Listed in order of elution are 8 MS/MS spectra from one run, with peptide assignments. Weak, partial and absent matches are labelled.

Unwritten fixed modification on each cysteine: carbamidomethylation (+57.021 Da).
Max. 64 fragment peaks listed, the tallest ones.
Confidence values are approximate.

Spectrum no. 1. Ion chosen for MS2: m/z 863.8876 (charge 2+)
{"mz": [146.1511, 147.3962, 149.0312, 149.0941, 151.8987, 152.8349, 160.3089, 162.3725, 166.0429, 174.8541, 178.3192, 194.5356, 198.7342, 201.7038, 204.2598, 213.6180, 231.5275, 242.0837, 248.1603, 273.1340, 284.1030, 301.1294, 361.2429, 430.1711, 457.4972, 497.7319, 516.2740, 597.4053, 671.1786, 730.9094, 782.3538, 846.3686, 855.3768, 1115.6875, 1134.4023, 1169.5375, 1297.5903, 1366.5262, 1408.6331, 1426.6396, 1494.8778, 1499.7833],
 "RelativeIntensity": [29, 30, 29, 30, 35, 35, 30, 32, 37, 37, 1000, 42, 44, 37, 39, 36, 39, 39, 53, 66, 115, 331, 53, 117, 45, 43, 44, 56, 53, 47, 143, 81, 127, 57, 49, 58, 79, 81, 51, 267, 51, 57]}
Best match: YHEQDNNSYSQLTK
Conf.: very likely, 90%
Mods: none
Bond coverage: 6 of 13
Fragment ions:
248.16  y2+
273.13  a2+
301.13  b2+
361.24  y3+
430.17  b3+
782.35  y13++
855.38  p-NH3++
1134.40  b9-NH3+
1169.54  y10+
1297.59  y11+
1366.53  b11+
1408.63  y12-H2O+
1426.64  y12+

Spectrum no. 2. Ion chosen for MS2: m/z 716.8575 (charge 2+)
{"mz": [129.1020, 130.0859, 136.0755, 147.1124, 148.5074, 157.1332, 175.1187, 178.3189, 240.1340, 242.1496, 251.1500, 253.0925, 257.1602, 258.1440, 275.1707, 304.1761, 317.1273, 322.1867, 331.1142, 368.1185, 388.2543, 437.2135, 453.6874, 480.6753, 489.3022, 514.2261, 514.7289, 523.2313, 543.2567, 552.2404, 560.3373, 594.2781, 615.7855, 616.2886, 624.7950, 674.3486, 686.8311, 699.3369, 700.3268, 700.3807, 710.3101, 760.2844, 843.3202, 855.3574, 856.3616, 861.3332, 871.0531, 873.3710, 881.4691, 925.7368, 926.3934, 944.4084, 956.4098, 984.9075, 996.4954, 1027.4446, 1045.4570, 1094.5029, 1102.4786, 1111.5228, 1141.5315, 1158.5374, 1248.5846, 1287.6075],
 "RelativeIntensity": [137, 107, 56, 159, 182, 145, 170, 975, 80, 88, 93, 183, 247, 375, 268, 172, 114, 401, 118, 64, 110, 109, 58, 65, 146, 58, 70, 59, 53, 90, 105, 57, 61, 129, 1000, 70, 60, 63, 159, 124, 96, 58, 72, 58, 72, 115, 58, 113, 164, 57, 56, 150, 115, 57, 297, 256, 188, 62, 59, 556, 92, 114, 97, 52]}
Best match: ALHDDGTYATIQK
Conf.: toss-up, 50%
Also possible: ALHDDGTYATLQK (toss-up, 50%)
Fragment ions (best match):
129.10  y1-H2O+
130.09  y1-NH3+
136.08  Y immonium
147.11  y1+
157.13  a2+
242.15  IQ internal
251.15  LH internal
253.09  HD internal
257.16  y2-H2O+
258.14  y2-NH3+
275.17  y2+
304.18  b3-H2O+
322.19  b3+
368.12  HDD internal
388.25  y3+
437.21  b4+
489.30  y4+
514.23  b10-H2O++
514.73  b10-H2O++ isotope
523.23  b10++
552.24  b5+
560.34  y5+
615.79  y11-H2O++
624.80  y11++
710.31  b7+
855.36  b8-H2O+
873.37  b8+
881.47  y8+
926.39  b9-H2O+
944.41  b9+
996.50  y9+
1027.44  b10-H2O+
1045.46  b10+
1094.50  y10-NH3+
1111.52  y10+
1158.54  b11+
1248.58  y11+

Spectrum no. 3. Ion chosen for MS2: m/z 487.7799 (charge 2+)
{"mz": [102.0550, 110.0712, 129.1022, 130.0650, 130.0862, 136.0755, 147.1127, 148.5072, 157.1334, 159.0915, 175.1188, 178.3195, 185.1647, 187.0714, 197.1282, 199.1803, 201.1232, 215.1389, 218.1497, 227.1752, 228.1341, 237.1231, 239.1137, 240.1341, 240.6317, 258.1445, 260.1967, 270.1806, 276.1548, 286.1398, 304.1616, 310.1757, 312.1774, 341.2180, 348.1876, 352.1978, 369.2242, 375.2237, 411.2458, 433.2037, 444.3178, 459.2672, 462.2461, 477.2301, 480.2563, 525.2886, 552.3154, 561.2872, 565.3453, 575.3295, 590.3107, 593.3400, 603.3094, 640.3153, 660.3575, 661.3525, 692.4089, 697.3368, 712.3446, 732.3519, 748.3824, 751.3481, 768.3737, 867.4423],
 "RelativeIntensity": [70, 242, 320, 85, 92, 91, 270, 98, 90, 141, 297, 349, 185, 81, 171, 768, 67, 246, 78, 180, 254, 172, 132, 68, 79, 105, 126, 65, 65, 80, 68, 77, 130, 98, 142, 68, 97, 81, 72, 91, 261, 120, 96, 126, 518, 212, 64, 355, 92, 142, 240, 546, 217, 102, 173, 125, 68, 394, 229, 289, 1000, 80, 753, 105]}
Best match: LISAIENSK
Conf.: very likely, 85%
Also possible: LLSAIENSK (long shot, 10%)
Mods: none
Bond coverage: 6 of 8
Fragment ions (best match):
102.06  E immonium
129.10  y1-H2O+
130.09  y1-NH3+
147.11  y1+
199.18  a2+
227.18  b2+
348.19  y3+
477.23  y4+
590.31  y5+
661.35  y6+
748.38  y7+

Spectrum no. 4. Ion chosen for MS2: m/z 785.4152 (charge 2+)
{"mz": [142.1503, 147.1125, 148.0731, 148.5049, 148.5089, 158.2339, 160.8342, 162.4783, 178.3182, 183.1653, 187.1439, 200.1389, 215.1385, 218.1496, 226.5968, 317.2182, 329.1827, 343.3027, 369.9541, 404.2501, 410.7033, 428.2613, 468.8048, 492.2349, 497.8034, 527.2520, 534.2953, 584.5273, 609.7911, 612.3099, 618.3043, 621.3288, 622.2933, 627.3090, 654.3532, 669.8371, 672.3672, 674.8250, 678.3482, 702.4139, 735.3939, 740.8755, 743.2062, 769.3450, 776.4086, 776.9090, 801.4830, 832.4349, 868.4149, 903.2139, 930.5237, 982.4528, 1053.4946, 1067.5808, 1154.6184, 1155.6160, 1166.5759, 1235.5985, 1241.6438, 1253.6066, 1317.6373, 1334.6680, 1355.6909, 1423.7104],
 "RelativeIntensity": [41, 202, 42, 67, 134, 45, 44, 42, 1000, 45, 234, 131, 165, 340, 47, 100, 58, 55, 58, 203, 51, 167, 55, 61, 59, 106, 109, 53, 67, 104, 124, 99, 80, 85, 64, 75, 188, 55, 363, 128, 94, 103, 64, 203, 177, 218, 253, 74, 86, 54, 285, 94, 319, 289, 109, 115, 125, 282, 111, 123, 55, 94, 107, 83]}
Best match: TLNSSHEVNALSVAK
Conf.: near certain, 99%
Mods: none
Bond coverage: 13 of 14
Fragment ions:
147.11  y1+
187.14  a2+
200.14  y2-H2O+
215.14  b2+
218.15  y2+
317.22  y3+
329.18  b3+
404.25  y4+
527.25  b10++
534.30  y10++
618.30  b12-H2O++
621.33  y12++
622.29  b6-H2O+
627.31  b12++
669.84  y13-NH3++
678.35  y13++
702.41  y7+
769.35  b7+
776.41  p-H2O++
776.91  p-H2O++ isotope
801.48  y8+
868.41  b8+
930.52  y9+
982.45  b9+
1053.49  b10+
1067.58  y10+
1154.62  y11+
1155.62  y11+ isotope
1166.58  b11+
1235.60  b12-H2O+
1241.64  y12+
1253.61  b12+
1334.67  b13-H2O+
1355.69  y13+
1423.71  b14+

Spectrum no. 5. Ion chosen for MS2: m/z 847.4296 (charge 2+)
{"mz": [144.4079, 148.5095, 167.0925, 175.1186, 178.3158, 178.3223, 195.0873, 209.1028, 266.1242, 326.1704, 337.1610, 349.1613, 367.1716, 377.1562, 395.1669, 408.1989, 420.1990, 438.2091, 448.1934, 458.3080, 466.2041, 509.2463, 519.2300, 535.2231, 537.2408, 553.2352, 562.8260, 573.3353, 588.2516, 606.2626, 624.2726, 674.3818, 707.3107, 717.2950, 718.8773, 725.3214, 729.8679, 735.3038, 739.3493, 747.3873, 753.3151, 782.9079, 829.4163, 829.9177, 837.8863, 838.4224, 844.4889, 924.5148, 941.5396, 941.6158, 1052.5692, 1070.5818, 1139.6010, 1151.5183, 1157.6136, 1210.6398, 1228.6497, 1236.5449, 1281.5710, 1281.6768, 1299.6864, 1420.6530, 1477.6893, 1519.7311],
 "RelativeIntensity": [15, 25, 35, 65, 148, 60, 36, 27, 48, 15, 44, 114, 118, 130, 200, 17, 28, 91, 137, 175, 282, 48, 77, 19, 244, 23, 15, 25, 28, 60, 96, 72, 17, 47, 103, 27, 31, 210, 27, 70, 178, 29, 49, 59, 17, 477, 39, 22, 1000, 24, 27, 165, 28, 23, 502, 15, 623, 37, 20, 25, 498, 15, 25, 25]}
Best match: EAGHAASEPGITDALVR
Conf.: near certain, 99%
Mods: none
Bond coverage: 13 of 16
Fragment ions:
167.09  GH-CO internal
175.12  y1+
195.09  GH internal
209.10  HA internal
266.12  AGH internal
337.16  AGHA internal
367.17  a4+
395.17  b4+
438.21  a5+
448.19  b5-H2O+
458.31  y4+
466.20  b5+
509.25  a6+
519.23  b6-H2O+
537.24  b6+
573.34  y5+
606.26  b7-H2O+
624.27  b7+
674.38  y6+
718.88  y14++
725.32  a8+
735.30  b8-H2O+
747.39  y15++
753.32  b8+
782.91  y16++
838.42  p-H2O++
844.49  y8+
924.51  y9-NH3+
941.54  y9+
1052.57  y10-H2O+
1070.58  y10+
1139.60  y11-H2O+
1157.61  y11+
1210.64  y12-H2O+
1228.65  y12+
1236.54  b13+
1281.68  y13-H2O+
1299.69  y13+
1519.73  b16+

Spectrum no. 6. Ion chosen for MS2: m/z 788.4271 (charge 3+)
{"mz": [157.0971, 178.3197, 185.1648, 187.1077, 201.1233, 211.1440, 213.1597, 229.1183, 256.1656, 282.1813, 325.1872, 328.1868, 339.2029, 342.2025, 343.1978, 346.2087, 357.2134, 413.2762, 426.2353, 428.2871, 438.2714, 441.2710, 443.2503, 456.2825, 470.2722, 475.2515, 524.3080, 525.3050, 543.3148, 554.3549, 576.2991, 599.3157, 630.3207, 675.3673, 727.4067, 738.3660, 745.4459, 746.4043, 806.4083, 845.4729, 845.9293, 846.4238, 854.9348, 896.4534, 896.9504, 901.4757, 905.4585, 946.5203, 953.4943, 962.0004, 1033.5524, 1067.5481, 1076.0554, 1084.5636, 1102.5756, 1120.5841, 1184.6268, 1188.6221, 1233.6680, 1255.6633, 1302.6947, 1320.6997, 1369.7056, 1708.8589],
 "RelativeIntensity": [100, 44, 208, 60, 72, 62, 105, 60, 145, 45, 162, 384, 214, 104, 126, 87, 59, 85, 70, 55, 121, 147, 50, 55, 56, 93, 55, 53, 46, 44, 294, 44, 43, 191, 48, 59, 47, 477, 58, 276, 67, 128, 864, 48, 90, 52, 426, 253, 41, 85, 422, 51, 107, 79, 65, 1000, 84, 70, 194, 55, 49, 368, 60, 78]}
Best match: IVDLLTPGNANASEQLKEHVSK
Conf.: near certain, 99%
Mods: none
Bond coverage: 12 of 21
Fragment ions:
185.16  a2+
213.16  b2+
328.19  b3+
342.20  DLL internal
413.28  a4+
441.27  b4+
443.25  DLLT internal
470.27  y4+
554.35  b5+
599.32  y5+
727.41  y6+
806.41  y15++
845.93  y16-H2O++
846.42  y16-NH3++
854.93  y16++
896.45  y17-H2O++
896.95  y17-NH3++
905.46  y17++
953.49  y18-NH3++
962.00  y18++
1067.55  y20-NH3++
1076.06  y20++
1184.63  y10+
1255.66  y11+
1369.71  y12+
1708.86  y16+
Further peaks fit a co-eluting peptide: GVVSLSSTVAVTEAQK (2+), giving b2+ 157.10, b3+ 256.17, b4+ 343.20, y3+ 346.21, b5+ 456.28, y4+ 475.25, b6+ 543.31, y5+ 576.30, y6+ 675.37, y7+ 746.40, y8+ 845.47, y9+ 946.52, y10+ 1033.55, y11+ 1120.58, y12+ 1233.67, y13+ 1320.70

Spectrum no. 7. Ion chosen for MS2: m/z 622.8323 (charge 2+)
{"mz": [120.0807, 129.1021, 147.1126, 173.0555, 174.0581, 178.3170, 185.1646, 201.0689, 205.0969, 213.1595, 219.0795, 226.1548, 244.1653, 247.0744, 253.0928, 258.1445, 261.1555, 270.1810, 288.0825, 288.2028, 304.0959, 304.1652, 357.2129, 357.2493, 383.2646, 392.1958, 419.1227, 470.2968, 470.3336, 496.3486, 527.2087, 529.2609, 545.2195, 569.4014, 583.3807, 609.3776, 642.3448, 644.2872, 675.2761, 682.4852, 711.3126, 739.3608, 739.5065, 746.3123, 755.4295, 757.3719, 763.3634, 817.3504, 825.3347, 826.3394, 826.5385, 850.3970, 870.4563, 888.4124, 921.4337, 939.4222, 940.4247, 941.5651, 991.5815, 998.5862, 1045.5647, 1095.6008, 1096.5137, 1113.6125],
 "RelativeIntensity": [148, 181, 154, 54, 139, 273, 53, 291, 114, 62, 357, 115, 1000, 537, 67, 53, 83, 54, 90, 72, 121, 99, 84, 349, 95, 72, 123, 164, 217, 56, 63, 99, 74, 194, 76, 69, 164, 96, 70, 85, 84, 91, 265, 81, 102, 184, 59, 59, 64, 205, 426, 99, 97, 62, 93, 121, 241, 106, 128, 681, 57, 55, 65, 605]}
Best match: MDGDSGLVLLPK
Conf.: near certain, 99%
Mods: none
Bond coverage: 11 of 11
Fragment ions:
129.10  y1-H2O+
147.11  y1+
173.06  DG internal
185.16  LV-CO internal
213.16  LV internal
219.08  a2+
226.15  y2-H2O+
244.17  y2+
247.07  b2+
258.14  SGL internal
270.18  GLV internal
288.08  DGD internal
304.10  b3+
357.21  SGLV internal
357.25  y3+
383.26  GLVL internal
419.12  b4+
470.33  y4+
569.40  y5+
682.49  y6+
739.51  y7+
826.54  y8+
888.41  b9+
941.57  y9+
998.59  y10+
1095.60  y11-H2O+
1113.61  y11+

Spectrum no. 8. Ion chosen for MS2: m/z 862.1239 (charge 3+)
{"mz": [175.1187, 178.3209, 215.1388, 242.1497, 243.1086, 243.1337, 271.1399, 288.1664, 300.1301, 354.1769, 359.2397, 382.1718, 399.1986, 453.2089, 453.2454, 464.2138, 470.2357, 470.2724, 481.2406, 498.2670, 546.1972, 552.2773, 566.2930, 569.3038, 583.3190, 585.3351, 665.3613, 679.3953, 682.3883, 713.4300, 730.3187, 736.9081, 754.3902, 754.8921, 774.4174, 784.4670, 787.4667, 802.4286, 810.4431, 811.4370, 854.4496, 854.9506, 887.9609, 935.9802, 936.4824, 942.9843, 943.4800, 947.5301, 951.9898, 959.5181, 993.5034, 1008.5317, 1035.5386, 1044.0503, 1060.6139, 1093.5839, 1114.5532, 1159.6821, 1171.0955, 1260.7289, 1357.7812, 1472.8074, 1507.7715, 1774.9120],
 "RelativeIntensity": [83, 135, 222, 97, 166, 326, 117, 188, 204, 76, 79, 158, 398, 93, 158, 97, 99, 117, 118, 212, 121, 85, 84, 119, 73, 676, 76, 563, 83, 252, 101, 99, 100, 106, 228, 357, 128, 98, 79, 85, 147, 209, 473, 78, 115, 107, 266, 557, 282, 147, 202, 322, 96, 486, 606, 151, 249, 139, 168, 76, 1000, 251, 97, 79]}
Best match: VGNQVALQGNMDPTVLYAKPEAIR
Conf.: near certain, 99%
Mods: none
Bond coverage: 18 of 23
Fragment ions:
175.12  y1+
242.15  LQ internal
243.11  NQ internal
271.14  b3+
300.13  GNQ internal
359.24  y3+
382.17  b4-NH3+
399.20  b4+
470.27  y4-H2O+
481.24  b5-NH3+
498.27  b5+
552.28  b6-NH3+
569.30  b6+
585.34  y5+
665.36  b7-NH3+
679.40  y12++
682.39  b7+
713.43  y6+
736.91  y13++
784.47  y7+
802.43  y14++
810.44  b8+
887.96  y16++
942.98  y17-H2O++
943.48  y17-NH3++
947.53  y8+
951.99  y17++
1008.53  y18++
1035.54  y19-NH3++
1044.05  y19++
1060.61  y9+
1093.58  y20++
1159.68  y10+
1260.73  y11+
1357.78  y12+
1472.81  y13+
1774.91  y16+

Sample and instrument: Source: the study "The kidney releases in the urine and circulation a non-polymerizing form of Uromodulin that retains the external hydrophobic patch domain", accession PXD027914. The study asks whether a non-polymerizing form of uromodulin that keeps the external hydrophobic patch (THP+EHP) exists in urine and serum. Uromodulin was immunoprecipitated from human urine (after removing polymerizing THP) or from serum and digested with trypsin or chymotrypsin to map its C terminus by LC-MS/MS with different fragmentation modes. Sample details: organism: Homo sapiens; method: Orbitrap Fusion Lumos, trypsin digest, EThcD. Digestion of the proteins employed trypsin. Fragmentation by HCD.